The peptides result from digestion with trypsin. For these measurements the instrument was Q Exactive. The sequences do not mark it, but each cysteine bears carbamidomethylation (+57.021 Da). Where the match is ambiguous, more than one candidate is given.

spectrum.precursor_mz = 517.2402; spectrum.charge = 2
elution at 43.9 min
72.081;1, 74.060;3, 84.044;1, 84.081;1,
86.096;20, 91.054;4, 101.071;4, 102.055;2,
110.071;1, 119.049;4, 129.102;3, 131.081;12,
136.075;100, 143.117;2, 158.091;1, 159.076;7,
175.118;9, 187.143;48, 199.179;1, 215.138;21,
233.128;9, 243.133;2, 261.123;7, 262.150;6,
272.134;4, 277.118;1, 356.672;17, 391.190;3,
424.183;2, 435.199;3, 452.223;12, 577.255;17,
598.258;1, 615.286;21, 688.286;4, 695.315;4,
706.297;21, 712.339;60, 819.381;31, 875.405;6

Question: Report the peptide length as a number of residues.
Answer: The peptide is 8 residues long.

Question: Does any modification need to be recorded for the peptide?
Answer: No reportable modification.

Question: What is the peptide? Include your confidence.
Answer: SAYPYYNR, secure, 99%

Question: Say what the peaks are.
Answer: [(136.075, "immonium Y"), (712.339, "y5"), (615.286, "y4"), (356.672, "y5²⁺"), (452.223, "y3"), (131.081, "a2"), (175.118, "y1"), (233.128, "YP-CO internal"), (261.123, "YP internal"), (159.076, "b2"), (875.405, "y6"), (695.315, "y5-NH3"), (272.134, "y2-NH3"), (435.199, "y3-NH3"), (424.183, "YPY internal"), (598.258, "y4-NH3"), (158.091, "y1-NH3")]
Further peaks fit a co-eluting peptide: TLLEGEESR [z=2] - b2 215.138, y2 262.150, y3 391.190, y5 577.255, y6 706.297, y7 819.381